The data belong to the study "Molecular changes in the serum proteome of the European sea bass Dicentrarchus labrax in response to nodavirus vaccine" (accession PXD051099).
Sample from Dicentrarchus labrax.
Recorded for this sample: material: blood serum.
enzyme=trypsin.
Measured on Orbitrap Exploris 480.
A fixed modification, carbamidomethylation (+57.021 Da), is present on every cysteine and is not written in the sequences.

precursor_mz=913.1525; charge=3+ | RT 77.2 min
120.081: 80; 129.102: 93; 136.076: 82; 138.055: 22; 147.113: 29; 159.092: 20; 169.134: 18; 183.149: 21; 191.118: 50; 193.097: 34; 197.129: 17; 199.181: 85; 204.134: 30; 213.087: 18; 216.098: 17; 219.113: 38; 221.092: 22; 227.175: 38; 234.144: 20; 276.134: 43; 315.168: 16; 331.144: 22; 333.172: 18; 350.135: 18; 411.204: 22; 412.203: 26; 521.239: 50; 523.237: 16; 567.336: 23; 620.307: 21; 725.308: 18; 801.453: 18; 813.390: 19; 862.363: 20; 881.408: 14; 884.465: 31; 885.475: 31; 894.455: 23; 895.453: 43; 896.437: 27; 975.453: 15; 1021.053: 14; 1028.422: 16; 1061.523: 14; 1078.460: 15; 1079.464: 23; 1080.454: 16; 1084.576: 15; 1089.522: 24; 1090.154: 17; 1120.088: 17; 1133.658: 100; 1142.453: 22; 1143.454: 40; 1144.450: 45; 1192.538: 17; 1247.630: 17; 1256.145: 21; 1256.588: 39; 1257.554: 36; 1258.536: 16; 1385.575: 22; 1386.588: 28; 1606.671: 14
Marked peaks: 120.081 (Imm-F), 129.102 (y1-H2O+), 147.113 (y1+), 199.181 (a2+), 227.175 (b2+), 234.144 (y2+), 315.168 (LSN internal), 567.336 (y10++), 1061.523 (b10+), 1084.576 (y19++), 1120.088 (y20++), 1133.658 (y10+), 1247.630 (y23-NH3++), 1256.145 (y23++)
Match: LLGSQAEFSQLSNTQPFTIDKVVSK (confidence 0.90)
Mods: none
Elemental formula: C122H197N31O40
Calculated mass: 2736.4334 Da
Mass error: +0.8 ppm
Intensity explained: 31%
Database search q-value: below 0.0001
Protein match: Angiotensinogen (agt, A0A8C4E112)
Protein positions: 384-408
Taxon: Dicentrarchus labrax
Observed mass: 2736.436 Da
Order not fixed by the main ion series: G3-Q5, E7-Q10, L11-Q15, P16-V23
Apparently also in the isolation window: AFGYEIDM[Oxidation]MEVGMEGK (2+), giving 204.134 (y2+), 219.113 (b2+), 276.134 (b3+), 521.239 (y5+), 620.307 (y6+), 1142.453 (y10+)